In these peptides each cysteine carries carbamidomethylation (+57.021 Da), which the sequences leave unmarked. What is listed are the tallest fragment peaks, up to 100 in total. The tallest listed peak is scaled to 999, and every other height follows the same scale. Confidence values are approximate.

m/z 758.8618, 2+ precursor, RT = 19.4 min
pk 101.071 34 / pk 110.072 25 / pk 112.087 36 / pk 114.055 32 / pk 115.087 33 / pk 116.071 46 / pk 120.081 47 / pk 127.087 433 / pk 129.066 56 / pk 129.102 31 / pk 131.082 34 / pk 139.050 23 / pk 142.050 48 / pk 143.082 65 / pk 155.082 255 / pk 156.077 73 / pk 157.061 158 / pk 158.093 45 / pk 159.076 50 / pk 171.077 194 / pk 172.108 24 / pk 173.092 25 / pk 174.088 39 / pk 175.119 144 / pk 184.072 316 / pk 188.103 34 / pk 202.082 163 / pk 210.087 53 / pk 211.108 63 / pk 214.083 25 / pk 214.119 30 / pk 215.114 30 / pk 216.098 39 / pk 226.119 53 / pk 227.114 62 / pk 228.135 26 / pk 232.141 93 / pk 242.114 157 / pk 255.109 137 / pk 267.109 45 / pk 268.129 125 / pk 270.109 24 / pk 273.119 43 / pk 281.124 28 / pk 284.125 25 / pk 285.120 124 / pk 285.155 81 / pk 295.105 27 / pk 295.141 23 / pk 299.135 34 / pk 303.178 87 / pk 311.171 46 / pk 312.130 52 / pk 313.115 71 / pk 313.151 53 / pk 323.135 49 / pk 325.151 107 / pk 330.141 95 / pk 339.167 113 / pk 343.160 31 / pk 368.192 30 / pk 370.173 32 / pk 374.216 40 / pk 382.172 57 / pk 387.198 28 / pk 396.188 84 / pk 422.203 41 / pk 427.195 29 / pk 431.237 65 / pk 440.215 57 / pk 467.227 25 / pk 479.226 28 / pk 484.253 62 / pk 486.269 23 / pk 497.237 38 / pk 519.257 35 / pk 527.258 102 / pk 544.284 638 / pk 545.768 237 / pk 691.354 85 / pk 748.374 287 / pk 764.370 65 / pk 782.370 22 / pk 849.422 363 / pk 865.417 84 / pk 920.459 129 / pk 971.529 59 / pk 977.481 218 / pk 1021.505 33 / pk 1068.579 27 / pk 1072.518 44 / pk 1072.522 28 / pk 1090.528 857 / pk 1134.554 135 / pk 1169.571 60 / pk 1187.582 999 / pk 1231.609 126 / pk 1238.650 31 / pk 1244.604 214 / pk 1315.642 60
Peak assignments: no assignments
Best match: not identified
Neutral mass: 1515.709 Da

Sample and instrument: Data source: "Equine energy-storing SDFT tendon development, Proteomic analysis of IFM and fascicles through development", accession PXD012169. The specimen is from Equus caballus. Recorded for this sample: material: superficial digital flexor tendon fascicles. The peptides result from digestion with trypsin. Acquisition instrument: Q Exactive.